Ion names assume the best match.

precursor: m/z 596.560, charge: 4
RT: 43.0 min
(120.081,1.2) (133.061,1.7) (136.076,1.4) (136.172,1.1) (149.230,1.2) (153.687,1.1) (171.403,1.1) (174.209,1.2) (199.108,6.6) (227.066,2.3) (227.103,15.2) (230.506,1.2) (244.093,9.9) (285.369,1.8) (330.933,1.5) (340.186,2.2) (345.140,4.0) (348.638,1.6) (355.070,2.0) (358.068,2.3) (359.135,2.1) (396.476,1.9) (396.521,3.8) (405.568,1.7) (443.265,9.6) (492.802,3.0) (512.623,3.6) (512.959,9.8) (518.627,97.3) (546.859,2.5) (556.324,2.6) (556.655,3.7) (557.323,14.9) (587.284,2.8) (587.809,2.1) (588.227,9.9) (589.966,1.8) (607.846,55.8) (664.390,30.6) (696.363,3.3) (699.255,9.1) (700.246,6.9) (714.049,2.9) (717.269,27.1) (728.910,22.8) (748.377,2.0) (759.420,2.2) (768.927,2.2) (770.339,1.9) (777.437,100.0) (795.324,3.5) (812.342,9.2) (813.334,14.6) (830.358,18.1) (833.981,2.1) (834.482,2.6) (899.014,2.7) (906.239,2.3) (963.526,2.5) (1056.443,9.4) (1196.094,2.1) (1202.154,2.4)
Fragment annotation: 443.265 [y7++]; 492.802 [y8++]; 557.323 [y9++]; 607.846 [y10++]; 405.568 [y10+++]; 664.390 [y11++]; 728.910 [y12++]; 777.437 [y13++]; 518.627 [y13+++]; 833.981 [y14++]; 556.324 [y14+++]; 714.049 [y18+++]; 244.093 [b2]; 345.140 [b3]; 588.227 [b5]; 717.269 [b6]; 830.358 [b7]; 1056.443 [b9]; 768.927 [y13-NH3++]; 227.066 [b2-NH3]; 699.255 [b6-H2O]; 700.246 [b6-NH3]; 812.342 [b7-H2O]; 813.334 [b7-NH3]; 199.108 [internal-PE-CO]; 227.103 [internal-PE]; 340.186 [internal-ELP]; 556.655 [y14+++ M+1]; 834.482 [y14++ M+1]
Proposed sequence: DQTNEELPEITEVPESIKRR (very high, 99%)
PTMs: none
Formula: C100H167N29O38
Calculated monoisotopic mass: 2382.2027 Da
Intensity explained: 87%
Source protein: CMT1A duplicated region transcript 15 protein (CDRT15, Q96T59)
Location: 127-146
Taxon: Homo sapiens
Order not shown by the fragments: D1-Q2, N4-E5, P14-R20

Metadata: Species: Homo sapiens. Proteins were proteolysed with trypsin. The fragments were produced by HCD.